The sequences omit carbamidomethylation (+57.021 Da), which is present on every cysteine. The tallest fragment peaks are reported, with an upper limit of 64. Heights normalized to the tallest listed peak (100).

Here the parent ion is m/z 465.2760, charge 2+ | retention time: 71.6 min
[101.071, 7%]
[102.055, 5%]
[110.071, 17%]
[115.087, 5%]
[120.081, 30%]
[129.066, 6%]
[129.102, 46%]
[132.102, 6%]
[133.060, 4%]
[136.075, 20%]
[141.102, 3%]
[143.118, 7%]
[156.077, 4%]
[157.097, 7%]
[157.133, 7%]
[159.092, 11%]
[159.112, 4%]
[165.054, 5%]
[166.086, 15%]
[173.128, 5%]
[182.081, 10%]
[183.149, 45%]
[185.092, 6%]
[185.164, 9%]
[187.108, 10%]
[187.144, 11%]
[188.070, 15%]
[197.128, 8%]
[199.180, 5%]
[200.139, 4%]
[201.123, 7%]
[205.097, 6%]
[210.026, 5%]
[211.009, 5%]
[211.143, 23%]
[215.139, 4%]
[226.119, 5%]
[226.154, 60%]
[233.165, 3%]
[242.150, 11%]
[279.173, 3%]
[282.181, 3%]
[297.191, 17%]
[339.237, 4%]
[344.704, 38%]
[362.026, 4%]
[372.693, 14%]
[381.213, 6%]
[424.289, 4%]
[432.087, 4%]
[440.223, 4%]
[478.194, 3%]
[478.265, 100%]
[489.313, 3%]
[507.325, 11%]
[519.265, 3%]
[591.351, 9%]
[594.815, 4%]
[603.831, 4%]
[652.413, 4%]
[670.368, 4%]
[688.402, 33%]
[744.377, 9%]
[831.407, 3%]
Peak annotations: 101.071 [a2] | 129.066 [b2] | 136.075 [Imm-Y] | 182.081 [y1] | 242.150 [b3] | 297.191 [internal PKA] | 339.237 [internal LPK] | 344.704 [y6++] | 381.213 [y3] | 478.265 [y4] | 507.325 [internal PLPKA] | 591.351 [y5] | 688.402 [y6]
Plausible peptides:
1. AGLPLPKAY (0.99)
Modifications: none
Formula: C45H72N10O11
Intensity explained: 36%
From protein: C-1-tetrahydrofolate synthase, cytoplasmic (MTHFD1, P11586)
Residues: 715-723
Taxon: Homo sapiens
Neutral mass: 928.537 Da
Cleavage: one end was not made by the enzyme

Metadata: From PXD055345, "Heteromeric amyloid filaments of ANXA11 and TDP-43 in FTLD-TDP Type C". This one is from Homo sapiens. Sarkosyl-insoluble filaments, HFIP disassembly, urea, reduction/alkylation, chymotrypsin digestion, STAGE-tip fractionation (5-60% MeCN), nanoLC C18, Q Exactive Plus, DDA top15. Experimental condition: material: prefrontal cortex, sarkosyl-insoluble filament extract; clinical group: FTLD-TDP type C; extract: sarkosyl-insoluble, chymotrypsin digest; fraction: 1. Proteins were subjected to digestion with chymotrypsin. Instrument = Q Exactive Plus; fragmentation = HCD.